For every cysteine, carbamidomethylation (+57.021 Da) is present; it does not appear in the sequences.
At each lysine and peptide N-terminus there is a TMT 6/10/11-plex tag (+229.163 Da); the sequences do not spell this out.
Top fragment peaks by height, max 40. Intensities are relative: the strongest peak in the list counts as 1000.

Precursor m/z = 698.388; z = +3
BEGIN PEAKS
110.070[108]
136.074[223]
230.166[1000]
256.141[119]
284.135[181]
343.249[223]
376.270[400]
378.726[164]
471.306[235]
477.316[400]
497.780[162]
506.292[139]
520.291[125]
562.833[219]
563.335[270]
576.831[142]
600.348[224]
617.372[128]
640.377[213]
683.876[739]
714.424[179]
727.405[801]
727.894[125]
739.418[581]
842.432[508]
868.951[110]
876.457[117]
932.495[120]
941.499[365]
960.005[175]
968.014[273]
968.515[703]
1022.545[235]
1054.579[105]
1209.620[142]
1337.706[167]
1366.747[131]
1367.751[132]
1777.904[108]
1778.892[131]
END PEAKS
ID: LQERPWLVDSYTK [almost certain, 99%]
Molecular formula: C91[13C]8H155N21[15N]2O26
Calculated mass: 2092.1723 Da
Backbone bonds with an ion: 11 of 12
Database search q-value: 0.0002
Species: Mus musculus
Measured neutral mass: 2092.142 Da
Order not fixed by the main ion series: P5-W6
Peak labels:
BEGIN PEAKS
110.070[108] <none>
136.074[223] <Imm-Y>
230.166[1000] <cleaved tag>
256.141[119] <internal PW-CO>
284.135[181] <internal PW>
343.249[223] <b1>
376.270[400] <y1>
378.726[164] <b4++>
471.306[235] <b2>
477.316[400] <y2>
497.780[162] <none>
506.292[139] <none>
520.291[125] <b6++>
562.833[219] <none>
563.335[270] <none>
576.831[142] <b7++>
600.348[224] <b3>
617.372[128] <none>
640.377[213] <y3>
683.876[739] <b9++>
714.424[179] <none>
727.405[801] <y4>
727.894[125] <none>
739.418[581] <b4-NH3>
842.432[508] <y5>
868.951[110] <none>
876.457[117] <none>
932.495[120] <none>
941.499[365] <y6>
960.005[175] <none>
968.014[273] <none>
968.515[703] <none>
1022.545[235] <b6-NH3>
1054.579[105] <y7>
1209.620[142] <none>
1337.706[167] <y9>
1366.747[131] <b9>
1367.751[132] <b9 M+1>
1777.904[108] <none>
1778.892[131] <none>
END PEAKS

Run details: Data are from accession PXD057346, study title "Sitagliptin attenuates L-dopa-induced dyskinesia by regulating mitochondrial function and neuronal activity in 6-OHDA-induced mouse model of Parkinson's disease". The specimen is from Mus musculus. Recorded for this sample: run type: fraction series; material: striatum; mixed conditions: vehicle + L-dopa and sitagliptin + L-dopa; fraction: fraction 11. Digestion was done with trypsin. Measured on Orbitrap Exploris 240 (HCD).